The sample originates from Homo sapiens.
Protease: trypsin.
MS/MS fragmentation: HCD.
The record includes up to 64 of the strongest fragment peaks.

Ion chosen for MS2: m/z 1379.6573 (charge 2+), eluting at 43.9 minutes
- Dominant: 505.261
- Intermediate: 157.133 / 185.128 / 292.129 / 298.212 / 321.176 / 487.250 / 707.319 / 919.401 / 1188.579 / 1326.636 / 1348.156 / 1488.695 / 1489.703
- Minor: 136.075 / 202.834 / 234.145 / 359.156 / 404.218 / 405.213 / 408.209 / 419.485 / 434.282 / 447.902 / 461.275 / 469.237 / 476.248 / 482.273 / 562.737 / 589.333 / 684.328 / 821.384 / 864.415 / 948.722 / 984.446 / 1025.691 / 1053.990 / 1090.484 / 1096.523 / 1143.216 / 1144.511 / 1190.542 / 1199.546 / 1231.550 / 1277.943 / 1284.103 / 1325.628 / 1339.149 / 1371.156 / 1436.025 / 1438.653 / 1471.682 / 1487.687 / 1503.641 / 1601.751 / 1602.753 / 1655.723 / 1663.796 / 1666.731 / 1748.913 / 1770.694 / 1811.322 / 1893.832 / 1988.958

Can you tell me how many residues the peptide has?
23 residues in total.

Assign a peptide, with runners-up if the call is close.
AIIYQYM[Oxidation]EEIYHRIPDSDPSSSK 0.99

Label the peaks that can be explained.
136.075 imm Y; 157.133 a2; 185.128 b2; 234.145 y2; 292.129 YQ internal; 298.212 b3; 321.176 y3; 359.156 PSSS internal; 405.213 IYQ internal; 408.209 y4; 461.275 b4; 482.273 RIPD internal; 487.250 y5-H2O; 505.261 y5; 589.333 b5; 707.319 y7; 919.401 y9; 1188.579 y11; 1471.682 y13-NH3; 1488.695 y13; 1489.703 y13 isotope

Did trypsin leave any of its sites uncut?
Number missed: 1, directly after R13.

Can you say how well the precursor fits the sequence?
The mass error is +1.6 ppm, as the calculated m/z is 1379.6551.

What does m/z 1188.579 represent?
The peak at m/z 1188.579 is assigned to y11, which represents the last 11 residues (RIPDSDPSSSK), charge 1+.

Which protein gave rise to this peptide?
Squalene synthase (FDFT1, P37268), residues 336 to 358.